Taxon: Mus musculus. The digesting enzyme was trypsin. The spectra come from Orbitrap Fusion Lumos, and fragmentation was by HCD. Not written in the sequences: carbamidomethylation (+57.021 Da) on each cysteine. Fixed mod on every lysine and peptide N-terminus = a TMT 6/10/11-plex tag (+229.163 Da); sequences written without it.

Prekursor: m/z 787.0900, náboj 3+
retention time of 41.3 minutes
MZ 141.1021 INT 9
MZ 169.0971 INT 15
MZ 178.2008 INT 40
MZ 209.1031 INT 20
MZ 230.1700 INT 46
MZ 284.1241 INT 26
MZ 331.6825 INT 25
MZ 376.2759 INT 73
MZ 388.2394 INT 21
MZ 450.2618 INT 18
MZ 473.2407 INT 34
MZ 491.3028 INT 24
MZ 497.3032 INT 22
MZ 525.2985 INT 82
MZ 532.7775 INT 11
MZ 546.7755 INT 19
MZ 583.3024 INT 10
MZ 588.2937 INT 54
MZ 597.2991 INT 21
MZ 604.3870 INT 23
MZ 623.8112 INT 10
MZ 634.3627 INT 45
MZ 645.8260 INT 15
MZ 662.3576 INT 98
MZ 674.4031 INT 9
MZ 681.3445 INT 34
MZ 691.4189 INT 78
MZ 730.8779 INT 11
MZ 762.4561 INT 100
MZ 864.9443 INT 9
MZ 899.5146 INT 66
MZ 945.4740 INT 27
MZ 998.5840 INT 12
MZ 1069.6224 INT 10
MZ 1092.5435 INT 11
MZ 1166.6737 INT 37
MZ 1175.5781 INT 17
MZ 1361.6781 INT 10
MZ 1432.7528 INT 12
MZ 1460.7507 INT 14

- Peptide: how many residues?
  Number of residues: 18.

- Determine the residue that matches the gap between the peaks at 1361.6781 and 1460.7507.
  Measured gap 99.0726 versus residue mass 99.0684: a match to valine (V).

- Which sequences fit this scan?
  ASHHPADFTPAVHASLDK
Estimated probability: 0.99
Other possibilities: none

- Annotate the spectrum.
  {"141.10": "PA-CO internal", "169.10": "PA internal", "209.10": "HA internal", "230.17": "whole tag", "284.12": "PAD internal", "331.68": "b4++", "376.28": "y1", "388.24": "b2", "450.26": "y6++", "473.24": "b7++", "491.30": "y2", "497.30": "a3", "525.30": "b3", "546.78": "b8++", "588.29": "b9-H2O++", "597.30": "b9++", "604.39": "y3", "634.36": "y10++", "645.83": "b10++", "662.36": "b4", "681.34": "b11++", "691.42": "y4", "730.88": "b12++", "762.46": "y5", "899.51": "y6", "945.47": "b7", "998.58": "y7", "1069.62": "y8", "1092.54": "b8", "1166.67": "y9", "1175.58": "b9-H2O", "1361.68": "b11", "1432.75": "a12", "1460.75": "b12"}

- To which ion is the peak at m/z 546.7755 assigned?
  The peak at m/z 546.7755 is b8++: the first 8 residues (ASHHPADF), charge 2+.